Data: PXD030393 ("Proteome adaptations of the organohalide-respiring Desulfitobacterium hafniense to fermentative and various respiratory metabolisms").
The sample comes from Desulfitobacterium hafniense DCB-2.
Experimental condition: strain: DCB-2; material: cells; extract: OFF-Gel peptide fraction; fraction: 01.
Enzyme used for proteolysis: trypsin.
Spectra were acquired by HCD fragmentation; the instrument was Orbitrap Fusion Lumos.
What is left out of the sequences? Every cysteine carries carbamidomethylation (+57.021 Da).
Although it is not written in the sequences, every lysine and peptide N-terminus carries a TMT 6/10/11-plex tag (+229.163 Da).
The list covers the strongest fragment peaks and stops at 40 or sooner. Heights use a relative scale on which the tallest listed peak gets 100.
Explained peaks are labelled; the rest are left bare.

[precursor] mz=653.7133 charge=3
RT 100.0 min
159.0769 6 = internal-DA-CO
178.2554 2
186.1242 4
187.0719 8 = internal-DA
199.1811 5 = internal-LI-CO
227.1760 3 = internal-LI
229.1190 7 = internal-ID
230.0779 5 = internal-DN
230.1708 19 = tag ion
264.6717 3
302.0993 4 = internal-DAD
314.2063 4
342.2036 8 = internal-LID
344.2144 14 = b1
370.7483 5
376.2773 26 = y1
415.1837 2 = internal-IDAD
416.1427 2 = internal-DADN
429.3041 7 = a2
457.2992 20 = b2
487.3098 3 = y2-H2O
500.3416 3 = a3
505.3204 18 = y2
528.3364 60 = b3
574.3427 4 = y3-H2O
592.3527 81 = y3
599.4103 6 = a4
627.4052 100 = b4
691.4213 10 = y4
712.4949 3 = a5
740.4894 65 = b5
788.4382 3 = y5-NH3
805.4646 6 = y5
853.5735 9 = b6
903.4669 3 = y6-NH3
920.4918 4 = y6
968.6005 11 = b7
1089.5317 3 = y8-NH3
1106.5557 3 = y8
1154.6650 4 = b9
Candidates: {"NIAVLIDADNVSEK": 0.99}
PTMs: only the fixed ones; Elemental formula: C80[13C]8H149N19[15N]2O28; Calculated mass: 1958.1090 Da; Precursor error: +4.6 ppm; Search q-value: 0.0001; Protein match: HTH OST-type domain-containing protein (Dhaf_2652, B8FW66); Residues: 6-19